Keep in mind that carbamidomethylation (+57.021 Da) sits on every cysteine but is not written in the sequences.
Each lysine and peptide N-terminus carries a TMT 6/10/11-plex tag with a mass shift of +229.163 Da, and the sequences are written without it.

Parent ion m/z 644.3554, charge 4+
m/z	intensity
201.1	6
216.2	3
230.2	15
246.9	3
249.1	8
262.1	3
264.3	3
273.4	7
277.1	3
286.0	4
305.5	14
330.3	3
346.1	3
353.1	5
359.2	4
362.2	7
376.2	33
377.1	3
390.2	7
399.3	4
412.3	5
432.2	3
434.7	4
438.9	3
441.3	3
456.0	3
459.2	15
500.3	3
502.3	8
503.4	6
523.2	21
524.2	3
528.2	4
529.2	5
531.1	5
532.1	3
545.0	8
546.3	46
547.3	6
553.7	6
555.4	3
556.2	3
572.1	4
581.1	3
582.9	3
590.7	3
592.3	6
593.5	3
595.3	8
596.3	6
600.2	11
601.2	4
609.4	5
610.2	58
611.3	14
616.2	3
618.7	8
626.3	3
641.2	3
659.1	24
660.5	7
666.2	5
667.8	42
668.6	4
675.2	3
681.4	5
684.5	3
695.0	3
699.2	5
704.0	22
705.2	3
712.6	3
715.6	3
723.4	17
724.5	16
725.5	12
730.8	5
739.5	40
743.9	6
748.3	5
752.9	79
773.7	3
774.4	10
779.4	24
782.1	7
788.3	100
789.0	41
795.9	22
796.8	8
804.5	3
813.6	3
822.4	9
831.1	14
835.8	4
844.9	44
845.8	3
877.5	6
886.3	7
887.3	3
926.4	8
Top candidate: S[Phospho]IRLPETIDLGALYLSM[Oxidation]K
Match confidence: probable
Other possibilities: SIRLPET[Phospho]IDLGALYLSM[Oxidation]K - outside chance
The site of the modification is ambiguous.
Mods: phosphorylation on S1 and oxidation on M17
Formula: C107[13C]8H195N24[15N]2O35PS
Mass error: -0.8 ppm
Matched intensity: 53%
Source protein: Pleckstrin (PLEK, P08567)
Position in protein: 117-134
Organism: Homo sapiens
Residues whose order the peaks leave open: S1-R3, L4-D9, L10-G11
Peaks accounted for (top candidate): 305.5 (y3^2+) | 376.2 (y1) | 377.1 (y1 M+1) | 523.2 (y2) | 524.2 (y2 M+1) | 592.3 (y3-18) | 593.5 (y3-18 M+1) | 610.2 (y3) | 611.3 (y3 M+1) | 618.7 (b9-98^2+) | 666.2 (b3) | 667.8 (b9^2+) | 681.4 (b4-98) | 704.0 (b11-98^2+) | 723.4 (y4) | 739.5 (b12-98^2+) | 752.9 (b11^2+) | 779.4 (b4 or b12-18^2+) | 788.3 (b12^2+) | 795.9 (b13-98^2+) | 844.9 (b13^2+) | 877.5 (b14-98^2+)

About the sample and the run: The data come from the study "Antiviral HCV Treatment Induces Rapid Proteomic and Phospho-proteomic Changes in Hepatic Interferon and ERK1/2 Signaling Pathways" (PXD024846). Organism: Homo sapiens. Sample conditions: material: liver biopsy; clinical group: chronic hepatitis C virus infection; treatment: before and after direct-acting antiviral therapy mixed in TMT plex. Data were collected on Orbitrap Fusion. Expect fragment mass errors of up to 0.5 m/z.